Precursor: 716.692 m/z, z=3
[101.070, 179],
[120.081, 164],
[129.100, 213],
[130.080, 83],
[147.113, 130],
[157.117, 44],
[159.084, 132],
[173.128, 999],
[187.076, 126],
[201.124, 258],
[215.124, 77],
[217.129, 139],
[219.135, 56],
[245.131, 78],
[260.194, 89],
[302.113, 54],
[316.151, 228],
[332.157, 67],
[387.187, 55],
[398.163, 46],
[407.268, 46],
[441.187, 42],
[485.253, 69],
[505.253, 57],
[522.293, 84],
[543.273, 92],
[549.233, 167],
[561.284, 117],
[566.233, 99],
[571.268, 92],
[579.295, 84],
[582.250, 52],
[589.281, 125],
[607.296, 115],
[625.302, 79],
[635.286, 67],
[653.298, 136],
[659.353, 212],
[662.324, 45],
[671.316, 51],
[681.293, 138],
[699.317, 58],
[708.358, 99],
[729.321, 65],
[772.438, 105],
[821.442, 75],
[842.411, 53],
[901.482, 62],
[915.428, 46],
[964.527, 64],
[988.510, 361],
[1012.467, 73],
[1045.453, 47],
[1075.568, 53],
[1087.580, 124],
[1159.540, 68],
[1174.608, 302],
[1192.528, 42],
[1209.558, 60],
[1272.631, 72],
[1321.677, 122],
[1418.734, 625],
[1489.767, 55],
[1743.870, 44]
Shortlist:
1. TVDAQGSAPFSVSEIHDFLK	near certain, 99%
Modified residues: none
Chemical formula: C96H146N24O32
Calculated mass: 2147.0535 Da
Backbone bonds with an ion: 16 of 19
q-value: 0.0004
Measured neutral mass: 2147.054 Da
Order not shown by the fragments: T1-V2, Q5-S7
Marked peaks: 173.13 is a2+; 1418.73 is y12+; 988.51 is y8+; 1174.61 is y10+; 201.12 is b2+; 316.15 is b3+; 659.35 is y5+; 101.07 is Imm-Q; 120.08 is Imm-F; 147.11 is y1+; 1087.58 is y9+; 1321.68 is y11+; 772.44 is y6+; 260.19 is y2+; 522.29 is y4+; 579.30 is y10-NH3++; 245.13 is int. PF; 901.48 is y7+; 1489.77 is y13+; 387.19 is b4+; 407.27 is y3+; 1743.87 is y16-H2O+

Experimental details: Proteolytic enzyme: trypsin.